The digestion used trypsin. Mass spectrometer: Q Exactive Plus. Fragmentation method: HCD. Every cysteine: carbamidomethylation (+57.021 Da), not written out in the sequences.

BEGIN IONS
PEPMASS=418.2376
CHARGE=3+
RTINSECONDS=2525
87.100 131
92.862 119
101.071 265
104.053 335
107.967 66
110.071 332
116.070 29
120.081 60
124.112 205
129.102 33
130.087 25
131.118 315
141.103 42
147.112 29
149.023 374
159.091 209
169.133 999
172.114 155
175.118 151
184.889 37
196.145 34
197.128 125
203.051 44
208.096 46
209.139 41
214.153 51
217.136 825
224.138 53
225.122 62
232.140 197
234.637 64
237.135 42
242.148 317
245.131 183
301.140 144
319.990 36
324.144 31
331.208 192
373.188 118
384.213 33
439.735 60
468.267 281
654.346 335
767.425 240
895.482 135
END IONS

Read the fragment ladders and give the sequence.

With a charge of 3+, the precursor at m/z 418.2376 amounts to 1251.691 Da as a neutral molecule.

With water plus a proton (19.018) as the starting point, the y ladder from the C-terminus reads:
y1 175.118: +156.100 = R
y2 232.140: +57.022 = G
y3 331.208: +99.068 = V
y4 468.267: +137.059 = H
y5 654.346: +186.079 = W
y6 767.425: +113.079 = L/I
y7 895.482: +128.057 = Q
Between the last y ion and the whole peptide (MH+): 357.22 = an open gap

These singly charged ions give only part of the sequence: {357.22}QLWHVGR. L is written for L/I.

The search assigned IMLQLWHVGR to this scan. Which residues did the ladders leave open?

IML accounts for the 357.22 gap (calc. 357.209).
Total: 1251.691 Da calculated, 1251.691 Da from the precursor.

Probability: 0.99
Fragment ions:
101.071  imm Q
104.053  imm M
110.071  imm H
159.091  imm W
175.118  y1
209.139  internal HV-CO
214.153  internal LQ-CO
217.136  a2
232.140  y2
234.637  y4++
237.135  internal HV
242.148  internal LQ
245.131  b2
324.144  internal WH
331.208  y3
373.188  internal MLQ
439.735  y7-NH3++
468.267  y4
654.346  y5
767.425  y6
895.482  y7